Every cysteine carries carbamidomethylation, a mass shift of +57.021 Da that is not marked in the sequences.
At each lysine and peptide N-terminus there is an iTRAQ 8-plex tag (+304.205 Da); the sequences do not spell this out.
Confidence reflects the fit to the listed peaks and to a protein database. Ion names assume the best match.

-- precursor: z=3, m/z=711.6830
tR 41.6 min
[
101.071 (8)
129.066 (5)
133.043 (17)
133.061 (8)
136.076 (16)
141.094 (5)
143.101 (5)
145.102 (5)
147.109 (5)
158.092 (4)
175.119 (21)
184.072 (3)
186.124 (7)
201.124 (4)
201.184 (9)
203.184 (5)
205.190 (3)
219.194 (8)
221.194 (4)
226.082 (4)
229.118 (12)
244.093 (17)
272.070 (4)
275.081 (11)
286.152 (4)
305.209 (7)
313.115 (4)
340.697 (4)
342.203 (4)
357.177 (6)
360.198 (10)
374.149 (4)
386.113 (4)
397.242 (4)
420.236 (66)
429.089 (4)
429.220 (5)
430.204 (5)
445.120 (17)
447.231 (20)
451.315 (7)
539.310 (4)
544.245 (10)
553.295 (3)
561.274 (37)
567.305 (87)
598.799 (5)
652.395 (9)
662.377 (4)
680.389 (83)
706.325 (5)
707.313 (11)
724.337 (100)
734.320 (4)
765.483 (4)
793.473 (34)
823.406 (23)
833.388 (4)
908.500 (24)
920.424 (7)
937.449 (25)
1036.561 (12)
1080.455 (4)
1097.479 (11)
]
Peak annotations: 724.34 is y6 | 567.31 is b2 | 680.39 is b3 | 420.24 is b1 | 561.27 is y5 | 793.47 is b4 | 937.45 is y8 | 908.50 is b5 | 823.41 is y7 | 175.12 is y1 | 447.23 is y4 | 133.04 is imm. C(cam) | 244.09 is internal DQ | 136.08 is imm. Y | 1036.56 is b6 | 229.12 is internal LD | 275.08 is internal CN | 707.31 is y6-NH3 | 1097.48 is y9 | 544.25 is y5-NH3 | 360.20 is y3 | 652.40 is a3 | 101.07 is imm. Q | 920.42 is y8-NH3 | 305.21 is cleaved tag | 357.18 is internal LDQ | 429.22 is y4-H2O | 430.20 is y4-NH3 | 706.33 is y6-H2O | 201.12 is internal LD-CO | 342.20 is internal ILD | 765.48 is a4 | 539.31 is a2 | 286.15 is y2-NH3 | 1080.46 is y9-NH3 | 374.15 is internal CNV | 662.38 is b3-H2O | 158.09 is y1-NH3
Matches:
1. N(+0.98)FILDQCNVYNSGQR [firm]
Modifications: deamidation on N1
Molecular formula: C84[13C]7H141N26[15N]O30S
Intensity explained: 84%
Backbone bonds with an ion: 13 of 14
From protein: Heterogeneous nuclear ribonucleoprotein U-like protein 2 (Hnrnpul2, A6HZV0)
Observed mass: 2132.027 Da

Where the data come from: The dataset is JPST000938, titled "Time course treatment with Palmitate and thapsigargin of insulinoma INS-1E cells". Source species: Rattus rattus. Sample conditions: material: INS-1E insulinoma cells; strain: INS-1E. The digest was prepared with trypsin. Instrument and fragmentation method: LTQ Orbitrap Velos, HCD.